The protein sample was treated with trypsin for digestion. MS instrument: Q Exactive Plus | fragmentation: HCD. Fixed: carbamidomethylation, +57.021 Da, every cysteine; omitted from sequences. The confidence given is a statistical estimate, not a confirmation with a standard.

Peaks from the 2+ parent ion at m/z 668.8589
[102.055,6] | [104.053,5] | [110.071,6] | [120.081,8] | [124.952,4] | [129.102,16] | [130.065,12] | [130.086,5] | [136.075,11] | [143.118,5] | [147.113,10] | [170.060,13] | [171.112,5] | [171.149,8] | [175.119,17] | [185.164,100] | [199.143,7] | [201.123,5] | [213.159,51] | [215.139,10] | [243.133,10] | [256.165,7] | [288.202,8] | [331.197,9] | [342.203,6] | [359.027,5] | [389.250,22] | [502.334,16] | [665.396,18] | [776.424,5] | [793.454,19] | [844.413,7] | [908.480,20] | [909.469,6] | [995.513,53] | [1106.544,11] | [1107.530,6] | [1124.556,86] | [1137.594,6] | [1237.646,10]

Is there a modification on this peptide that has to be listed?
No modifications to list.

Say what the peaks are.
a_2 at 185.164; y_9 at 1124.556; y_8 at 995.513; b_2 at 213.159; y_3 at 389.250; y_7 at 908.480; y_6 at 793.454; y_5 at 665.396; y_1 at 175.119; y_4 at 502.334; y_9-H2O at 1106.544; immonium Y at 136.075; internal LT at 215.139; internal LE at 243.133; y_10 at 1237.646; y_2 at 288.202; y_9-NH3 at 1107.530; b_3 at 342.203; immonium E at 102.055; y_6-NH3 at 776.424

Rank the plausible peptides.
VLESDQYLTLR (0.99)

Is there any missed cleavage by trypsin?
No site was missed.

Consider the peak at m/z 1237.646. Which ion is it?
The signal at m/z 1237.646 corresponds to y_10, namely the last 10 residues (LESDQYLTLR), charge 1+.